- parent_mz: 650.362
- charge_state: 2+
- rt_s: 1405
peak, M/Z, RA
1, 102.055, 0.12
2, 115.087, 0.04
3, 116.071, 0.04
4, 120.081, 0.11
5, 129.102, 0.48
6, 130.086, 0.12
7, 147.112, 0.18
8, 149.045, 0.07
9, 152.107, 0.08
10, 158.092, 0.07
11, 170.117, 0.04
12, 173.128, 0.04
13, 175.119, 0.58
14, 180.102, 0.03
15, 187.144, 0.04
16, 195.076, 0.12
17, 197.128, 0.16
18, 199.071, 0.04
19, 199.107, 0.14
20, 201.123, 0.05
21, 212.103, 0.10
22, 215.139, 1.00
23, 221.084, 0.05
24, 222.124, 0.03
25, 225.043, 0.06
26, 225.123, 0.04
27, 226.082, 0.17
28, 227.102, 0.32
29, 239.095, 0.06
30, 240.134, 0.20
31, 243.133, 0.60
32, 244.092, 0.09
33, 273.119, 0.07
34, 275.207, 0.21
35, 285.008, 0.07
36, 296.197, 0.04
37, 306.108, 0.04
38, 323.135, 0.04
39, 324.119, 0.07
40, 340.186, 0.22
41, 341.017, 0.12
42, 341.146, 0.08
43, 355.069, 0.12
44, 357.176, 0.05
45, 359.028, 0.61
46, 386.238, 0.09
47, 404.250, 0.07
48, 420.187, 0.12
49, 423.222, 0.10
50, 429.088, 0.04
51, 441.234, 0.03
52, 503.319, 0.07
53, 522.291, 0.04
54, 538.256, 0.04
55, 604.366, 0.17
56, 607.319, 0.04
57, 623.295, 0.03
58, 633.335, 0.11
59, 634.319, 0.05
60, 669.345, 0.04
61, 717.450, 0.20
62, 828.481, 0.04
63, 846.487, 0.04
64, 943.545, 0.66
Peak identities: 147.11 = y1 +K | 275.21 = y2 +K | 404.25 = y3 +E | 503.32 = y4 +V | 604.37 = y5 +T | 717.45 = y6 +L | 846.49 = y7 +E | 943.55 = y8 +P | 243.13 = b2 +LE | 357.18 = b3 +N | 129.10 = y1-H2O | 130.09 = y1-NH3 | 386.24 = y3-H2O | 828.48 = y7-H2O | 225.12 = b2-H2O | 215.14 = a2 | 323.14 = int ENP-H2O | 340.19 = int PEL | 341.15 = int ENP | 441.23 = int PELT | 669.35 = int PELTVE | 102.06 = immonium E
Assignment: LENPELTVEKK [confident, 99%]
Elemental formula: C57H98N14O20
Intensity explained: 51%
Bond coverage: 9 of 10
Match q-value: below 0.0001
Neutral mass: 1298.709 Da
Stretches of unproven order: L1-E2

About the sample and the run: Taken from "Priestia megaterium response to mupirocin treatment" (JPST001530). The sample comes from Priestia megaterium NBRC 15308 = ATCC 14581. Proteins were digested with trypsin. The instrument in this experiment was Q Exactive.